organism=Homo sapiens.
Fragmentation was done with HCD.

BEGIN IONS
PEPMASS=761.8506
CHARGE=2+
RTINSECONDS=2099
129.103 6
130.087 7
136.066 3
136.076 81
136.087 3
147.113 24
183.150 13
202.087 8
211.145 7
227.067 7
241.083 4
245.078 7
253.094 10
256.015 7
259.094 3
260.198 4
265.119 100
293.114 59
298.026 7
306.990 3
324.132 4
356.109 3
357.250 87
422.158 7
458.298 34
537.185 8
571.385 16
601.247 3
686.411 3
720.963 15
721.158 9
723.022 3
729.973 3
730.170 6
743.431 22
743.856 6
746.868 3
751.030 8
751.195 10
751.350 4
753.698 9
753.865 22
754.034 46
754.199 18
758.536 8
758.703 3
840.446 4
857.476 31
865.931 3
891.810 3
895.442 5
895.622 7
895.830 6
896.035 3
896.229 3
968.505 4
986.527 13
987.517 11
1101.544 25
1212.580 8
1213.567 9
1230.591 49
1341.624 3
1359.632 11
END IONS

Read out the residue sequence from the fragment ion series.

Precursor: m/z 761.8506; charge: 2+; neutral mass: 1521.687 Da.

Here is the y series, read from the C-terminus and starting from water plus a proton (19.018):
y1 147.113: +128.095 = K
y2 260.198: +113.085 = L/I
y3 357.250: +97.052 = P
y4 458.298: +101.048 = T
y5 571.385: +113.087 = L/I
y6 686.411: +115.026 = D
y7 743.431: +57.020 = G
y8 857.476: +114.045 = N
y9 986.527: +129.051 = E
y10 1101.544: +115.017 = D
y11 1230.591: +129.047 = E
y12 1359.632: +129.041 = E
Taking the last y ion from MH+ leaves 163.06 = Y

The b series is read from the N-terminus and starts from a proton (1.007):
b2 293.114: +292.107 = a gap, perhaps E + Y
b3 422.158: +129.044 = E
b4 537.185: +115.027 = D

The peptide assignment is YEEDENGDITPIK, for which the calculated mass is 1521.683 Da. The steps do not tell L from I, so the letters chosen there are not shown by the ladders.

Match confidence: 0.99
Fragment matches: 129.10 [y1-H2O], 130.09 [y1-NH3], 136.08 [Imm-Y], 147.11 [y1], 183.15 [internal PI-CO], 211.15 [internal PI], 227.07 [internal ED-H2O], 241.08 [internal EE-H2O], 245.08 [internal ED], 259.09 [internal EE], 260.20 [y2], 265.12 [a2], 293.11 [b2], 357.25 [y3], 422.16 [b3], 458.30 [y4], 537.19 [b4], 571.39 [y5], 686.41 [y6], 743.43 [y7], 840.45 [y8-NH3], 857.48 [y8], 968.51 [y9-H2O], 986.53 [y9], 1101.54 [y10], 1212.58 [y11-H2O], 1213.57 [y11-NH3], 1230.59 [y11], 1341.62 [y12-H2O], 1359.63 [y12]